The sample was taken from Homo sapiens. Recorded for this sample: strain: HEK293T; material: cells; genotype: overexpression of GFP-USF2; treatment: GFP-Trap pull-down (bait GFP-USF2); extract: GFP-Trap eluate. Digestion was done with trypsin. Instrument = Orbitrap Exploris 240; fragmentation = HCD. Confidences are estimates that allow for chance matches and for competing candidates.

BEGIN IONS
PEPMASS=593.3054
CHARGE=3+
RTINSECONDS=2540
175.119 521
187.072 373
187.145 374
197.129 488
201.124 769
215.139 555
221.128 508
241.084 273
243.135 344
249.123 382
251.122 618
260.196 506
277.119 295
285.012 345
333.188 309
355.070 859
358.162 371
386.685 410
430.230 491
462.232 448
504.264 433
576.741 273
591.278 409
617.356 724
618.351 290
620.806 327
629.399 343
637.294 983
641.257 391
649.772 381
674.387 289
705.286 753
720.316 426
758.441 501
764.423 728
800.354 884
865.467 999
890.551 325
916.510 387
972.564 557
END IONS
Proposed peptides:
  LEHQEYITFLEDLK	confident, 99%
PTMs: none
Elemental formula: C82H124N18O26
Calculated monoisotopic mass: 1776.8934 Da
Explained intensity: 33%
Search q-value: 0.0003
Protein: Complement component 1 Q subcomponent-binding protein, mitochondrial (C1QBP, Q07021)
Residues: 263-276
Specificity: one end was not made by the enzyme
Order not shown by the fragments: L1-E2, H3-E5, E11-D12, L13-K14
Annotated peaks:
a2+	215.139
b2+	243.135
y2+	260.196
internal LED	358.162
y4+	504.264
y5+	617.356
b5+	637.294
y6+	764.423
b6+	800.354
y7+	865.467